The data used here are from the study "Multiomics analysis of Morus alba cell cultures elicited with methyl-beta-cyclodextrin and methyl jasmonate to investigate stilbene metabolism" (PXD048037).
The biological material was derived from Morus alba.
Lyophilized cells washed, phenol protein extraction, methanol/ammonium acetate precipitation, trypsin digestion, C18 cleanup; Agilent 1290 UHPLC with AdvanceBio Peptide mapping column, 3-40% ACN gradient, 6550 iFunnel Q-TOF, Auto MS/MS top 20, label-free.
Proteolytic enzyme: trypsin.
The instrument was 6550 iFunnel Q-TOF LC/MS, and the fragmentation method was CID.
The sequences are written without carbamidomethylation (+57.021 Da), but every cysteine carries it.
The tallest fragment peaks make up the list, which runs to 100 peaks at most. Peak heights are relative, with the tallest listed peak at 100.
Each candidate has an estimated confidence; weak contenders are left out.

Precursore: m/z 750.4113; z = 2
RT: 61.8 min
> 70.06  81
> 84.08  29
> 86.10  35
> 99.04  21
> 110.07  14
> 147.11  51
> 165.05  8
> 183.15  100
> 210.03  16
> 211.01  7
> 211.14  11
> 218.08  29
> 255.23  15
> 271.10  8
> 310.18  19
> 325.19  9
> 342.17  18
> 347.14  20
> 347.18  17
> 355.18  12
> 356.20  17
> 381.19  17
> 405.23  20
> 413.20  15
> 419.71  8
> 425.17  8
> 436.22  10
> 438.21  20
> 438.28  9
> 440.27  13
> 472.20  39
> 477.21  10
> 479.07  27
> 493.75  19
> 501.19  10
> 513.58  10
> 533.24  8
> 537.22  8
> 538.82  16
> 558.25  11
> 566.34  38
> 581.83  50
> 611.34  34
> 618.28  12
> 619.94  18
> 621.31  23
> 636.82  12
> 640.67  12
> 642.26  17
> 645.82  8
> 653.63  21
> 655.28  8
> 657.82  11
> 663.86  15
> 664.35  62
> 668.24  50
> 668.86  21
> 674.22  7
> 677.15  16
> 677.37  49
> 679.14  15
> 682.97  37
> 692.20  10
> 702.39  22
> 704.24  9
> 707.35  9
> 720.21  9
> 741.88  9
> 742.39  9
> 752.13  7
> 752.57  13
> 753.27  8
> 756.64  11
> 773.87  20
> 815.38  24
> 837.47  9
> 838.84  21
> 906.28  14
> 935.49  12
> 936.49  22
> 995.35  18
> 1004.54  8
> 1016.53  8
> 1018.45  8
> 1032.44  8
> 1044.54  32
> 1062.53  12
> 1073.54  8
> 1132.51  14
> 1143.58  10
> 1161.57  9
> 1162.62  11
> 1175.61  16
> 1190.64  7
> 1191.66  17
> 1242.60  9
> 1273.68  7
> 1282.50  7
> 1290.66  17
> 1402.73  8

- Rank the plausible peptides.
  PINLQNRPAWYK
Confidence in the match: 90%

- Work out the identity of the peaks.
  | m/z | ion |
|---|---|
| 70.06 | imm(P) |
| 84.08 | imm(K-NH3) |
| 147.11 | y1 |
| 183.15 | a2 |
| 211.14 | b2 |
| 310.18 | y2 |
| 325.19 | b3 |
| 355.18 | internal PAW |
| 566.34 | b5 |
| 636.82 | y10-NH3^2 |
| 664.35 | y5 |
| 677.37 | b11^2 |
| 741.88 | precursor-NH3^2 |
| 742.39 | precursor-NH3^2+i |
| 1062.53 | y8 |
| 1175.61 | y9 |
| 1190.64 | b10 |

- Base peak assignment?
  Identity of m/z 183.15: a2 - the first 2 residues (PI), charge 1+, minus CO.